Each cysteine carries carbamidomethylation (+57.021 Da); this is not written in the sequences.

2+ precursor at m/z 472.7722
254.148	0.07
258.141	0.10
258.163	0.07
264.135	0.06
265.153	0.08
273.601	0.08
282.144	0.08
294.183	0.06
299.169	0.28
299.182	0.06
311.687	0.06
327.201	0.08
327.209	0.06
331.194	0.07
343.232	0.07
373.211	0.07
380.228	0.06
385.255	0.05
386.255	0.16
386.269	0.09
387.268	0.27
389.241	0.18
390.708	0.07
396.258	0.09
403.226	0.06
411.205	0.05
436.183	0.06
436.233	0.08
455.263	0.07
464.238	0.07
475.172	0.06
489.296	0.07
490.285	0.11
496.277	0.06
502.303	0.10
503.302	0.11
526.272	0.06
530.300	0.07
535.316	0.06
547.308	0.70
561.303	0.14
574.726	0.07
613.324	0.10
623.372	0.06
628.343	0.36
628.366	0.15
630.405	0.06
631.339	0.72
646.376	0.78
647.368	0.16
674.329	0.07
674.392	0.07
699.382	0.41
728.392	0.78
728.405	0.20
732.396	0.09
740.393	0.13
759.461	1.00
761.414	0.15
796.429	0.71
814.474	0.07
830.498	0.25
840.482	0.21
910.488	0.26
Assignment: NAIVGTIEK
Match confidence: near certain
Close rivals: none close
Modifications: none
Calculated mass: 943.5338 Da
Mass error: -4.2 ppm
Bonds covered: 6 of 8
Source protein: Phosphate-binding protein (CCNA_01583, A0A0H3C9T4)
Taxon: Caulobacter vibrioides
Precursor neutral mass: 943.530 Da
Peptide ends: one end was not made by the enzyme
Residues whose order the peaks leave open: I7-K9
Peak annotations: {"y2-H2O": 258.141, "y5-H2O++": 265.153, "b3-NH3": 282.144, "b3": 299.169, "y7++": 380.228, "y3": 389.241, "b5": 455.263, "y4": 490.285, "y5": 547.308, "y6-H2O": 628.366, "y6": 646.376, "y7": 759.461, "y8": 830.498}

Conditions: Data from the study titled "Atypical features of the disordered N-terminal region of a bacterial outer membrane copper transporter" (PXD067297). The biological source of the sample is Caulobacter vibrioides NA1000. Sample conditions: strain: NA1000; medium: PYE. The protein sample was treated with trypsin for digestion. Acquired on timsTOF Pro.